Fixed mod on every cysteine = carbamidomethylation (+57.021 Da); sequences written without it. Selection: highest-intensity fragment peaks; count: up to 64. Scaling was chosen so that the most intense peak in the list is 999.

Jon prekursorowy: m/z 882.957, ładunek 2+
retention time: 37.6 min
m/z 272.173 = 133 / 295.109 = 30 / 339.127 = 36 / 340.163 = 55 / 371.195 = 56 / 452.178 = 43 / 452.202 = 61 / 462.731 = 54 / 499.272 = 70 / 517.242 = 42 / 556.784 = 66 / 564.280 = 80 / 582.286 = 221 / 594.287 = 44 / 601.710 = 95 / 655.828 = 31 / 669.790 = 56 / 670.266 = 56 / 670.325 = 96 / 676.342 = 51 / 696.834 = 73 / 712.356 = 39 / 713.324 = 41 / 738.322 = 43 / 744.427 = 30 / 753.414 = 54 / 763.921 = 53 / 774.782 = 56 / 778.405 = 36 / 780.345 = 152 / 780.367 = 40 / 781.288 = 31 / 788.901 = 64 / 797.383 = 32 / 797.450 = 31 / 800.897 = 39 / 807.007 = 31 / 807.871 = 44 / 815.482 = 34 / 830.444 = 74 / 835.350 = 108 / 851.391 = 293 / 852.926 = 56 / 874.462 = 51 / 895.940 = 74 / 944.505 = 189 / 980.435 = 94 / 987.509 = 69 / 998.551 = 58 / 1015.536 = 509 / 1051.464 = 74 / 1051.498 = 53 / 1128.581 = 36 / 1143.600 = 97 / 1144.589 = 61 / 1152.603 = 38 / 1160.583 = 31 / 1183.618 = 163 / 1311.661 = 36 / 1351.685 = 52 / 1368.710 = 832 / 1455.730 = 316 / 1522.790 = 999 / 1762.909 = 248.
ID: LEPNGAPVIDATLSDPR - high, 90%
Mods: none
Elemental formula: C76H125N21O27
Cleavages seen: 4 of 16
Protein match: histidine kinase (CCNA_01363, A0A0H3C7R0)
Protein positions: 58-74
Observed mass: 1763.899 Da
Peak annotations:
y2: 272.173
y9: 987.509
y11: 1183.618
y15: 1522.790
b6: 582.286
b8: 778.405
b6-H2O: 564.280
b12-H2O: 1160.583
precursor-NH3^2: 874.462
internal-PNGA: 340.163

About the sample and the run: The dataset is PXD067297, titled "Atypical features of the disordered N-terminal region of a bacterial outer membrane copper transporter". Taxonomy: Caulobacter vibrioides NA1000. Sample conditions: strain: NA1000; medium: PYE. The proteins were cleaved with trypsin. Instrument: timsTOF Pro.